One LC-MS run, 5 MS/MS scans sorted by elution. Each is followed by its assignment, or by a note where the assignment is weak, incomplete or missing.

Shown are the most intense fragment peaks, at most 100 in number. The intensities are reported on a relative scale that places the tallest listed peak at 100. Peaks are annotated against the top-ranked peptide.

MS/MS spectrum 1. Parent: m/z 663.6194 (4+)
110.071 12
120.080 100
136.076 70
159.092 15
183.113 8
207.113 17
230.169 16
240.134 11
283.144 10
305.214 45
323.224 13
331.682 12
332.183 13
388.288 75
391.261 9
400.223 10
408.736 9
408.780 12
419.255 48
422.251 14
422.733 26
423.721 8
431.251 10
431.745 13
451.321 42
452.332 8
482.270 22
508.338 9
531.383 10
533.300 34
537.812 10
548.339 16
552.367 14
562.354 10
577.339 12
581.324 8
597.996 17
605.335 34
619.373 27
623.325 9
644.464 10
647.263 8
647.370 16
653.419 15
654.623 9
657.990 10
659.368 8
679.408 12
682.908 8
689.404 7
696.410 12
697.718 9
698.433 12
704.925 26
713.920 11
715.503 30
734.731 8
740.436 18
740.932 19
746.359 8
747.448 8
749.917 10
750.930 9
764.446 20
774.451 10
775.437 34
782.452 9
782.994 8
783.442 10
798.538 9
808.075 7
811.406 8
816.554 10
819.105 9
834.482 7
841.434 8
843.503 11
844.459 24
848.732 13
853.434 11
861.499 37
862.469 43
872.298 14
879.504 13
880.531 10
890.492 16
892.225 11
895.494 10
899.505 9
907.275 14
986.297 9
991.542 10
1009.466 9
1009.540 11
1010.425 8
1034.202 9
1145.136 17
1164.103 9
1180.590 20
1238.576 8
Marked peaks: no ion series assigned
Possible sequences: no confident match

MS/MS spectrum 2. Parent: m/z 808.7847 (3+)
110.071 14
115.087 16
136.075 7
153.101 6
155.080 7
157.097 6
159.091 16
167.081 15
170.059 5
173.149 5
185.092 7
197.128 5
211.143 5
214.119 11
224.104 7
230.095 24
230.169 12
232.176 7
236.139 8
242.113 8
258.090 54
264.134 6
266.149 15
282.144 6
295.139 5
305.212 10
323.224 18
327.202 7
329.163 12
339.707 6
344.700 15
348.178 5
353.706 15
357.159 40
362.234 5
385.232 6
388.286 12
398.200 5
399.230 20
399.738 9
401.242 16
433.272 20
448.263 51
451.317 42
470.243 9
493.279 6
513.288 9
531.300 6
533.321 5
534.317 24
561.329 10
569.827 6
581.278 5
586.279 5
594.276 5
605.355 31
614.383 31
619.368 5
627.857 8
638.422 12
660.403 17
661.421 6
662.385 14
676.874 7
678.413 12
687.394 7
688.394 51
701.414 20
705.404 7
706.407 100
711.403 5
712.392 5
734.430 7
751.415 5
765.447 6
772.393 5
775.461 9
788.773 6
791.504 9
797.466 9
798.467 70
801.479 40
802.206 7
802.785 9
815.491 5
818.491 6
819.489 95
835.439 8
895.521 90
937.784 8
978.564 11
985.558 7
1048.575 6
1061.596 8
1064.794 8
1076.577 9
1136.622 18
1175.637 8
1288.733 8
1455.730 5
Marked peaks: 451.317 y1 | 614.383 y2 | 701.414 y3 | 798.467 y4 | 399.738 y4++ | 895.521 y5 | 448.263 y5++ | 978.564 y6 | 1136.622 y8 | 362.234 b1 | 433.272 b2 | 534.317 b3 | 605.355 b4 | 706.407 b5 | 819.489 b6 | 1076.577 b8 | 1175.637 b9 | 1288.733 b10 | 1061.596 y7-H2O | 531.300 y7-H2O++ | 688.394 b5-H2O | 801.479 b6-H2O | 678.413 a5 | 1048.575 a8 | 802.785 prec-H2O+++ | 157.097 int. TT[Dehydrated]-CO | 167.081 int. TT[Dehydrated]-H2O | 185.092 int. TT[Dehydrated] | 211.143 int. LP | 224.104 int. GTT[Dehydrated]-H2O | 230.095 int. PC[Carbamidomethyl]-CO | 242.113 int. GTT[Dehydrated] | 258.090 int. PC[Carbamidomethyl] | 264.134 int. TT[Dehydrated]P-H2O | 282.144 int. TT[Dehydrated]P | 357.159 int. PC[Carbamidomethyl]V | 470.243 int. LPC[Carbamidomethyl]V | 136.075 immonium Y | 305.212 intact tag
Possible sequences:
1) [TMTpro]-GATATLPC[Carbamidomethyl]VLGTT[Dehydrated]PPSYK[TMTpro] (0.65)
2) [TMTpro]-GATATLPC[Carbamidomethyl]VLGT[Dehydrated]TPPSYK[TMTpro] (0.20)
The peaks do not settle the modification site.
Taxon: Homo sapiens

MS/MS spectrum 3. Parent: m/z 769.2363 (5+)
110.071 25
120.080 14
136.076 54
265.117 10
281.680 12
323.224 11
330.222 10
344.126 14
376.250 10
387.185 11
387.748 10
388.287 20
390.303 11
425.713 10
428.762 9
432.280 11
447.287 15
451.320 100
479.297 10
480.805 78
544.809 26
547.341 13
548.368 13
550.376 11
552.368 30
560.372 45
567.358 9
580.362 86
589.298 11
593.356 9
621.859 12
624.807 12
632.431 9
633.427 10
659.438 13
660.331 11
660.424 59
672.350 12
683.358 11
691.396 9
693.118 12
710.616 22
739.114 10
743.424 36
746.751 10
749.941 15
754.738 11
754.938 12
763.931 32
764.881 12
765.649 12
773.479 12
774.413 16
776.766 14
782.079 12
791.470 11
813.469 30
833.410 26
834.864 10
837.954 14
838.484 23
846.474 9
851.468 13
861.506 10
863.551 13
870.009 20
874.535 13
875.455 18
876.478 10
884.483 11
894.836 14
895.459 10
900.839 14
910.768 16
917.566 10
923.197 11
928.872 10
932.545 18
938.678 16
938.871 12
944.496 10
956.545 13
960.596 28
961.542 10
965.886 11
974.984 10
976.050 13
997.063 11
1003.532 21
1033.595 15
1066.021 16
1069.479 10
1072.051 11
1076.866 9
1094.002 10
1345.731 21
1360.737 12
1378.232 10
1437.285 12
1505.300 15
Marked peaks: 451.320 y1 | 580.362 y2 | 743.424 y3 | 1003.532 y12++ | 376.250 b1 | 447.287 b2 | 560.372 b3 | 659.438 b4 | 773.479 b6 | 874.535 b7 | 763.931 b13++ | 813.469 b14++ | 870.009 b15++ | 976.050 b17++ | 900.839 b21+++ | 1033.595 b25+++ | 281.680 y2-H2O++ | 754.938 b13-H2O++ | 110.071 immonium H | 136.076 immonium Y
Possible sequences:
1) [TMTpro]-AALVGGTTMIIGHVLPDK[TMTpro]ETSLVDAYEK[TMTpro] via the M+1 peak (0.99)
Modified residues: a TMTpro tag on the N-terminus, a TMTpro tag on K18 and a TMTpro tag on K28 | Formula: C154[13C]21H289N35[15N]6O51S | Monoisotopic mass: 3840.1528 Da | Intensity explained: 34% | Taxon: Homo sapiens

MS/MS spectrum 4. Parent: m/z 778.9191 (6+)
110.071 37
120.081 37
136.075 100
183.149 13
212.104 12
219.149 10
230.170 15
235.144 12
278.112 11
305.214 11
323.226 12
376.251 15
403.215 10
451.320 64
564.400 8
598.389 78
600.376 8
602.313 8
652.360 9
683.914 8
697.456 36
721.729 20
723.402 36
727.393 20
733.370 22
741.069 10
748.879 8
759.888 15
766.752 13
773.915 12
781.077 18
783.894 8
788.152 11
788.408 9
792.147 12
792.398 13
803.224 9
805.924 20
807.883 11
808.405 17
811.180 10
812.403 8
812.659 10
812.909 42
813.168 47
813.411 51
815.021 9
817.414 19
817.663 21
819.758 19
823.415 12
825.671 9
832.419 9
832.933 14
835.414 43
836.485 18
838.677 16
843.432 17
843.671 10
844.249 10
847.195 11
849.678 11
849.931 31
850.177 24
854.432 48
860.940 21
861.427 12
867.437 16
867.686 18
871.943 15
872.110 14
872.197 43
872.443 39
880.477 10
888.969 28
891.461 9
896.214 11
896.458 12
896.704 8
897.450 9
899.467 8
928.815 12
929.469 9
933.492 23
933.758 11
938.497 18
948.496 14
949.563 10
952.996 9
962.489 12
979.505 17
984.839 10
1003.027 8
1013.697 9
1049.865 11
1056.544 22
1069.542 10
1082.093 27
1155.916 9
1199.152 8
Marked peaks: 451.320 y1 | 598.389 y2 | 697.456 y3 | 733.370 b10++ | 832.419 b12++ | 888.969 b13++ | 938.497 b14++ | 781.077 b19+++ | 872.110 b22+++ | 933.492 b24+++ | 1056.544 b7-H2O | 823.415 b12-H2O++ | 110.071 immonium H | 120.081 immonium F | 136.075 immonium Y | 305.214 intact tag | 872.443 b22+++ 13C
Possible sequences:
1) [TMTpro]-VMDRPGNYVEPTIVTGLGHDASIAHTETFAPILYVFK[TMTpro] via the M+1 peak (0.75)
2) anything else (0.25)

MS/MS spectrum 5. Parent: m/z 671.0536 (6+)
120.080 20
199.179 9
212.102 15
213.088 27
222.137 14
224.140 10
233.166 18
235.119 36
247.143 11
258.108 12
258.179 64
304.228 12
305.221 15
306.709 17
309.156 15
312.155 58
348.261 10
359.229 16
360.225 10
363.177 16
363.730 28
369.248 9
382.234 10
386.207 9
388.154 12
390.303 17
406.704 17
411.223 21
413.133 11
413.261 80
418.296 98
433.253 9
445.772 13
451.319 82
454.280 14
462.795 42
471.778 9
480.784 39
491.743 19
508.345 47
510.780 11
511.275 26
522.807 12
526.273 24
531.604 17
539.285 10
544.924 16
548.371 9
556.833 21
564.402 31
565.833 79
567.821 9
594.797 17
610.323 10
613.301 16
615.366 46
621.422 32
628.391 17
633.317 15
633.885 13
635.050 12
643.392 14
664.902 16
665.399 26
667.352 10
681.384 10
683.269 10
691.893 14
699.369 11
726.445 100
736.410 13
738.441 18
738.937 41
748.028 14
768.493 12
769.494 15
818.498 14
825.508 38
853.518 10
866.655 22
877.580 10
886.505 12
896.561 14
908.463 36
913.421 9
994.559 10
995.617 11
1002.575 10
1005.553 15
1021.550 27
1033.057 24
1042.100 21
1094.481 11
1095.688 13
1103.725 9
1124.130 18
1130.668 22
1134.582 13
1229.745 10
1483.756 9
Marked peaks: 451.319 y1 | 508.345 y2 | 621.422 y3 | 768.493 y4 | 896.561 y5 | 1130.668 y7 | 565.833 y7++ | 1229.745 y8 | 615.366 y8++ | 664.902 y9++ | 738.441 y10++ | 418.296 b1 | 726.445 b4 | 825.508 b5 | 995.617 b7 | 390.303 a1 | 309.156 int. PPN | 312.155 int. VPD | 360.225 int. IFV | 363.177 int. PHQ | 369.248 int. VVAV | 411.223 int. VPDV | 433.253 int. VVPH | 526.273 int. HQFI | 539.285 int. PDVVQ | 610.323 int. PDVVQA | 120.080 immonium F | 665.399 y9++ 13C | 738.937 y10++ 13C | 769.494 y4 13C
Possible sequences:
1) [TMTpro]-LPPNVVAVPDVVQAAEDADILIFVVPHQFIGK[TMTpro] via the M+2 peak (0.90)
Modified residues: a TMTpro tag on the N-terminus and a TMTpro tag on K32 | Formula: C176[13C]14H302N40[15N]4O50 | Monoisotopic mass: 4018.2793 Da | Intensity explained: 43% | Taxon: Homo sapiens

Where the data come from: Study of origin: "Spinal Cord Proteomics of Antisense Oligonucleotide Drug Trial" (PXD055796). Biological source: Homo sapiens. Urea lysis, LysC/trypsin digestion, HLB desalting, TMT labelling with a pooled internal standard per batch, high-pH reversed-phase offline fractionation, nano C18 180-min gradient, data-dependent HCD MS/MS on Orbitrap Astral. Sample conditions: run type: fraction series; material: spinal cord tissue; extract: high-pH reversed-phase peptide fraction; fraction: 23. Cleaved with trypsin. Instrument: Orbitrap Astral; fragmentation: HCD.